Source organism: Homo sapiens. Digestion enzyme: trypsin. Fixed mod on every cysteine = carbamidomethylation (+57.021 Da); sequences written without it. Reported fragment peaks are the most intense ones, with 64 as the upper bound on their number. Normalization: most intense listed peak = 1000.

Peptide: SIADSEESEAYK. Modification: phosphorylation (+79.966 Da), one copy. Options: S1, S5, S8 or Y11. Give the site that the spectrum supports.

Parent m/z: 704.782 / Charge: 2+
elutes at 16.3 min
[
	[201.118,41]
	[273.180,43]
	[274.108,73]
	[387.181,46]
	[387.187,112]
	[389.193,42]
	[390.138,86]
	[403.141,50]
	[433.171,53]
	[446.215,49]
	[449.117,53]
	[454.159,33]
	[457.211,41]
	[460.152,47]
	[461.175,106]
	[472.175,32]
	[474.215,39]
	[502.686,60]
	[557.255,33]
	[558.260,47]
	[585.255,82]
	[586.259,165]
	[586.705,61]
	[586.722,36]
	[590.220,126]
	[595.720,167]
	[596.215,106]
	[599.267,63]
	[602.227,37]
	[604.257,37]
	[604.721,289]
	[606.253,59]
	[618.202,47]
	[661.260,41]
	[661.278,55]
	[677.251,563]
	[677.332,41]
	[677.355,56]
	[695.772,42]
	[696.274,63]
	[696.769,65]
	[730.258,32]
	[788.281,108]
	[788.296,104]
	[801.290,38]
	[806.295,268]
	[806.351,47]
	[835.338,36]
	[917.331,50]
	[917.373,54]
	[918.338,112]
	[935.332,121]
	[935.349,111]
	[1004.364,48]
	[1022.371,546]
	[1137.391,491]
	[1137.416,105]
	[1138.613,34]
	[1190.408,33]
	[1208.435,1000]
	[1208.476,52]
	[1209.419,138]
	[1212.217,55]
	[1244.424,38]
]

The modification is on Y11: SIADSEESEAY(+79.97)K. Looking at y2 at 390.138, y3 at 461.175 and y4 at 590.220, the match is with Y11, not with S8. Agreement with y4 at 590.220, y5 at 677.251 and y6 at 806.295 is found for Y11 but not for S5. y5 at 677.251, y8 at 1022.371 and y10 at 1208.435: consistent with Y11, not with S1.

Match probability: 99%
Peak assignments:
  1208.435 y10
  677.251 y5
  1022.371 y8
  1137.391 y9
  604.721 y10^2
  806.295 y6
  595.720 y10-18^2
  590.220 y4
  935.332 y7
  387.187 b4
  788.281 y6-18
  596.215 y10-17^2
  461.175 y3
  390.138 y2
  585.255 b6-18
  696.769 parent-17^2 13C
  696.274 parent-17^2
  502.686 y8-18^2
  917.331 y7-18
  403.141 internal ADSE
  1004.364 y8-18
  695.772 parent-18^2
  661.260 y11^2
  474.215 b5
  1244.424 b11-18
  1190.408 y10-18